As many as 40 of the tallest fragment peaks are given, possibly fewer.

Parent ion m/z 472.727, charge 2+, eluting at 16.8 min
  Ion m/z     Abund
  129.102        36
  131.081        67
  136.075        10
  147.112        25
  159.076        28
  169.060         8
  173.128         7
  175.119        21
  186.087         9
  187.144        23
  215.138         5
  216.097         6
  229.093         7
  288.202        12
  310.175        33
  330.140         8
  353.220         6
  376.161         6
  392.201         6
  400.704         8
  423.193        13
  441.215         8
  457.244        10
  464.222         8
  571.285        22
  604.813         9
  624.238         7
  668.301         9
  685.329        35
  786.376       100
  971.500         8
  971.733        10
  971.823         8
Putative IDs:
1. SATNNFYK (very strong, 99%)
PTMs: none
Chemical formula: C42H61N11O14
Calculated monoisotopic mass: 943.4399 Da
Cleavages seen: 6 of 7
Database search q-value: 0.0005
Neutral mass: 943.439 Da
Order not shown by the fragments: S1-A2
Marked peaks:
* 129.10 = y1-H2O+
* 131.08 = a2+
* 136.08 = immonium Y
* 147.11 = y1+
* 159.08 = b2+
* 216.10 = int TN
* 229.09 = int NN
* 310.18 = y2+
* 330.14 = int TNN
* 376.16 = int NNF
* 457.24 = y3+
* 571.29 = y4+
* 668.30 = y5-NH3+
* 685.33 = y5+
* 786.38 = y6+

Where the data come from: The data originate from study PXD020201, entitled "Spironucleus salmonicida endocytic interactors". organism=Spironucleus salmonicida. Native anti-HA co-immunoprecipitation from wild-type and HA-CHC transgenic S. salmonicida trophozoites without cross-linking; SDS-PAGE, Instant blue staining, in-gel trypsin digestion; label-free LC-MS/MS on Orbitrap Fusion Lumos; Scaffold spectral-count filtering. The digestion used trypsin. The mass spectrometer was Orbitrap Fusion Lumos.